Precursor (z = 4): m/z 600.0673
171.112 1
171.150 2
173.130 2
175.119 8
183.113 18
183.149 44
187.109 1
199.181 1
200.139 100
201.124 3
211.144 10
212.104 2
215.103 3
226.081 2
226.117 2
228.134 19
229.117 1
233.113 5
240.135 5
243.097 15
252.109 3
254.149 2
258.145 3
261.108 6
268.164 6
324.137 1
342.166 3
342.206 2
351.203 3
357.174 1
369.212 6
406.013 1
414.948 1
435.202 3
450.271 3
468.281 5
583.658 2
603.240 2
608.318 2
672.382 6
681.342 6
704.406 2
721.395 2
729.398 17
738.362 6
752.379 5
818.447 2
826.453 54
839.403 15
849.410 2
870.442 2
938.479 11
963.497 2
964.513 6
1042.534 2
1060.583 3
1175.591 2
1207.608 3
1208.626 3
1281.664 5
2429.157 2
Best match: NIPIGTVVHNIEM(ox)HPGAGGQLAR
Confidence: 90%
Mods: oxidation on M13; Molecular formula: C103H169N33O31S; Monoisotopic mass: 2396.2383 Da; Precursor error: +0.7 ppm; Cleavages seen: 5 of 22; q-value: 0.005; Observed mass: 2396.240 Da; Order not fixed by the main ion series: N1-I2, P3-H14, A17-A22
Annotation:
| m/z | ion |
|---|---|
| 175.119 | y1 |
| 672.382 | y7 |
| 729.398 | y8 |
| 826.453 | y9 |
| 228.134 | b2 |
| 1175.591 | y12-CH4SO |
| 200.139 | a2 |
| 171.112 | internal IG |
| 173.130 | internal TV-CO |
| 183.113 | internal TV-H2O |
| 183.149 | internal IP-CO |
| 201.124 | internal TV |
| 211.144 | internal IP |
| 226.117 | internal PGA |
| 240.135 | internal GTV-H2O |
| 252.109 | internal HN |
| 258.145 | internal GTV |
| 268.164 | internal PIG |
| 357.174 | internal NIE |
| 369.212 | internal PIGT |
| 468.281 | internal PIGTV |

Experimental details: Sample details: organism: Helicobacter pylori. Cleavage enzyme: trypsin.